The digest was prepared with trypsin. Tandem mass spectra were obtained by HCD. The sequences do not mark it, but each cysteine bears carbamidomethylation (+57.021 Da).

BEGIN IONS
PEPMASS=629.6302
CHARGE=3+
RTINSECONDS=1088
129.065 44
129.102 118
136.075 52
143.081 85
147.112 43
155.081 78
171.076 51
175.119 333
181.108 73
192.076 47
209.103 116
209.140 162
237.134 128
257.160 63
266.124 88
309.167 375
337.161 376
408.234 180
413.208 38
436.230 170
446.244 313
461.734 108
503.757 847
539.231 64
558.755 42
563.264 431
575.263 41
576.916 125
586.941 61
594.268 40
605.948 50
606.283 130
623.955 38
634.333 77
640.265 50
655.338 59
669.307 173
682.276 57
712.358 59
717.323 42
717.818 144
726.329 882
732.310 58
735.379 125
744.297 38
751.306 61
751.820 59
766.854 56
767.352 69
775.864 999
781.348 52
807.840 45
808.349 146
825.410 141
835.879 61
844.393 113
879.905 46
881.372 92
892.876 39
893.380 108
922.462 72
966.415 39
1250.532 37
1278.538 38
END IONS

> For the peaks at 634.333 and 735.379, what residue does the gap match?
Gap 101.046: threonine (T), residue mass 101.048.

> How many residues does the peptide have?
Number of residues: 17.

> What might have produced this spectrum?
AGAHVNSEDDRTSCIVR (99%)

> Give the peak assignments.
| m/z | ion |
|---|---|
| 129.065 | b2 |
| 175.119 | y1 |
| 181.108 | int. AH-CO |
| 209.103 | int. AH |
| 209.140 | int. HV-CO |
| 237.134 | int. HV |
| 257.160 | y2-NH3 |
| 266.124 | int. GAH |
| 309.167 | a4 |
| 337.161 | b4 |
| 408.234 | a5 |
| 436.230 | b5 |
| 446.244 | y7²⁺ |
| 503.757 | y8²⁺ |
| 563.264 | y14³⁺ |
| 586.941 | y15³⁺ |
| 605.948 | y16³⁺ |
| 623.955 | precursor-NH3³⁺ |
| 634.333 | y5 |
| 669.307 | y11²⁺ |
| 717.323 | y12-H2O²⁺ |
| 717.818 | y12-NH3²⁺ |
| 726.329 | y12²⁺ |
| 735.379 | y6 |
| 766.854 | y13-H2O²⁺ |
| 767.352 | y13-NH3²⁺ |
| 775.864 | y13²⁺ |
| 835.879 | y14-NH3²⁺ |
| 844.393 | y14²⁺ |
| 879.905 | y15²⁺ |
| 881.372 | b9 |